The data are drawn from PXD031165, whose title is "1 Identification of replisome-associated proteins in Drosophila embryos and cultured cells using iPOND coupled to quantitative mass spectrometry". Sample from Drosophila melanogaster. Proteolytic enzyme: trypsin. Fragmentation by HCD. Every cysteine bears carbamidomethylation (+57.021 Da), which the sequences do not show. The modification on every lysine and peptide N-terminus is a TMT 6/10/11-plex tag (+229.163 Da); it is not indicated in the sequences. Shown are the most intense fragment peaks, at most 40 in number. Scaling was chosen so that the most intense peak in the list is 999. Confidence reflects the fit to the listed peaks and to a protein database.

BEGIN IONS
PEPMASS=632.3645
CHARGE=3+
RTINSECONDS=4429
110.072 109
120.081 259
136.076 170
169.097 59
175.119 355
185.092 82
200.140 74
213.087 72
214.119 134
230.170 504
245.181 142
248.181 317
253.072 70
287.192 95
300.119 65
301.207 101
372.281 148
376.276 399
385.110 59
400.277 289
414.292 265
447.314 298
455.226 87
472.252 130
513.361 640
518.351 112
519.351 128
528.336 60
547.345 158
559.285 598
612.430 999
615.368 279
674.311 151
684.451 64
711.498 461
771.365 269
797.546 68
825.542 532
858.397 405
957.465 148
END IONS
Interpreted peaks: y(1) 175.119 | y(4) 472.252 | y(5) 559.285 | y(6) 674.311 | y(7) 771.365 | y(8) 858.397 | y(9) 957.465 | b(1) 301.207 | b(2) 414.292 | b(3) 513.361 | b(4) 612.430 | b(5) 711.498 | b(6) 825.542 | y(4)-NH3 455.226 | a(6) 797.546 | int. PA 169.097 | int. SP 185.092 | int. PD 213.087 | int. VN 214.119 | int. SPD 300.119 | tag ion 230.170
Peptide: AIVVVNLVSPDSPAER
Confidence in the match: 0.99
Next best: none found
Molecular formula: C81[13C]4H144N21[15N]O26 | Calculated mass: 1894.0727 Da | Precursor mass error: -0.5 ppm | Bonds covered: 13 of 15 | Protein match: 26S proteasome non-ATPase regulatory subunit 9 (CG9588, Q9VFS8) | Position in protein: 127-142 | Species: Drosophila melanogaster | Neutral mass: 1894.072 Da | Residues whose order the peaks leave open: P13-E15